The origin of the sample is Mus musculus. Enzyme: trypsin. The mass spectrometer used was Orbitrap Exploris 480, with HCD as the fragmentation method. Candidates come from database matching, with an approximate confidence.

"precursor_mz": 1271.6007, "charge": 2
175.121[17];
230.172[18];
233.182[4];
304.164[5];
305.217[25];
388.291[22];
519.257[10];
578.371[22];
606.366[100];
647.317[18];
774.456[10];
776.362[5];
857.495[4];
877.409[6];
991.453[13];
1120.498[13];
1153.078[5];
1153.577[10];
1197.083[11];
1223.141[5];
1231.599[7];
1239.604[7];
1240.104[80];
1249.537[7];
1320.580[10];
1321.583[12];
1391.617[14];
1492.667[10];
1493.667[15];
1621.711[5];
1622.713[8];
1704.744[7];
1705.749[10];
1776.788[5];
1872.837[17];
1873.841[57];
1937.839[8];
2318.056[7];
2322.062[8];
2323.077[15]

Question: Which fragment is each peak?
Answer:
b2: 606.37
whole tag: 305.22
a2: 578.37
y5: 647.32
y17-64: 1872.84
y1: 175.12
y13 iso1: 1493.67
y12: 1391.62
y9: 1120.50
y8: 991.45
y11 iso1: 1321.58
b4: 774.46
y11: 1320.58
y13: 1492.67
y4: 519.26
y15-64 iso1: 1705.75
y14 iso1: 1622.71
y10: 1249.54
prec-64^2: 1239.60
y15-64: 1704.74
y7: 877.41
y2: 304.16
y6: 776.36
y14: 1621.71
b5-64: 857.50

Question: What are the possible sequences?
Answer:
  [Acetyl]-MK[TMTpro]PAM[Oxidation]ETAAEENTEQSQER, 99%

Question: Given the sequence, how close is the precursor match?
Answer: Calc. m/z 1271.5897, error +8.7 ppm.